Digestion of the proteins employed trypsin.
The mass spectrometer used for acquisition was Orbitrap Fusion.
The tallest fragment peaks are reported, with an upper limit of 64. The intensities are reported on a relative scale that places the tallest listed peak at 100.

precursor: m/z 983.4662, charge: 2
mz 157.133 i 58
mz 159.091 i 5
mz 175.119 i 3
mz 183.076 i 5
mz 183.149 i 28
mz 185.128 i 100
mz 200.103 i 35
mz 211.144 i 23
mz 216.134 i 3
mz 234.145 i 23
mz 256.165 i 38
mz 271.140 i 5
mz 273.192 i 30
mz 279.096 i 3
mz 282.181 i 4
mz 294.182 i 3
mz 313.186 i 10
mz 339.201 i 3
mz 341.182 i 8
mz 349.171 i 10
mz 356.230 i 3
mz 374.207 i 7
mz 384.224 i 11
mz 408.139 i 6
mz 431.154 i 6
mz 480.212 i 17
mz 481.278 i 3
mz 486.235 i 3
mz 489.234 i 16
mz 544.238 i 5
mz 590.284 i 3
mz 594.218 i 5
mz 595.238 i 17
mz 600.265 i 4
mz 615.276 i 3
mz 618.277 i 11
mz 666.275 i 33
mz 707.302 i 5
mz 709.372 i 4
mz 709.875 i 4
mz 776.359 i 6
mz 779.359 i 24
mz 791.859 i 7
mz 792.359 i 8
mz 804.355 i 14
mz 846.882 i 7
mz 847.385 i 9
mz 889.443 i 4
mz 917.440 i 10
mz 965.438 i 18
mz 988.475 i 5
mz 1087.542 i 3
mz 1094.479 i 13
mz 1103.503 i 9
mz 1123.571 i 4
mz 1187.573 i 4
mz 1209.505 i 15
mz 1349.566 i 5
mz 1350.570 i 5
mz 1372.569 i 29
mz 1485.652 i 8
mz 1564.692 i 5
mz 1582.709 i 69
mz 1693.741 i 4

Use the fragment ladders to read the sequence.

The 2+ precursor at m/z 983.4662 corresponds to a neutral mass of 1964.918 Da.

y series, read from the C-terminus, starting from water plus a proton (19.018):
y2 234.145: +215.127 = possibly K + S
y3 349.171: +115.026 = D
y4 480.212: +131.041 = M
y5 595.238: +115.026 = D
y6 666.275: +71.037 = A
y7 779.359: +113.084 = L/I
y8 965.438: +186.079 = W
y9 1094.479: +129.041 = E
y10 1209.505: +115.026 = D
y11 1372.569: +163.064 = Y
y12 1485.652: +113.083 = L/I
y13 1582.709: +97.057 = P
Difference between MH+ and the last y ion: 383.22 = an unresolved gap

The b-ion series, read from the N-terminus, with a start of 1.007 (one proton):
b2 185.128: +184.121 = possibly A + L/I
b3 256.165: +71.037 = A
b4 384.224: +128.059 = Q
b5 481.278: +97.054 = P
b ion 1187.573: +706.295 = an unresolved gap

These steps get as far as [184.121 Da]AQPLYDEWLADMD[215.127 Da], leaving the gaps open. Each L may be isoleucine.

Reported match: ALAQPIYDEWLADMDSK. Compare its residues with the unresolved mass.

The gap of 184.121 is AL, calculated 184.121.
The gap of 215.127 is SK, calculated 215.127.
Whole peptide: calculated 1964.919 Da, measured 1964.918.

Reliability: high, 99%
Peak annotations:
a2: 157.133
imm. W: 159.091
int. PI-CO: 183.149
b2: 185.128
int. AQ: 200.103
int. PI: 211.144
y2-H2O: 216.134
y2: 234.145
b3: 256.165
int. YD: 279.096
int. LAQ: 313.186
int. QPI: 339.201
y3: 349.171
a4: 356.230
int. PIY: 374.207
b4: 384.224
int. YDE: 408.139
int. DEW: 431.154
y4: 480.212
b5: 481.278
int. WLAD: 486.235
int. PIYD: 489.234
int. DEWL: 544.238
int. YDEW: 594.218
y5: 595.238
int. PIYDE: 618.277
y6: 666.275
y7: 779.359
y13²⁺: 791.859
y13²⁺ isotope: 792.359
int. PIYDEW: 804.355
y14-H2O²⁺: 846.882
y14-H2O²⁺ isotope: 847.385
y8: 965.438
y9: 1094.479
b10: 1187.573
y10: 1209.505
y11: 1372.569
y12: 1485.652
y13-H2O: 1564.692
y13: 1582.709
y14-NH3: 1693.741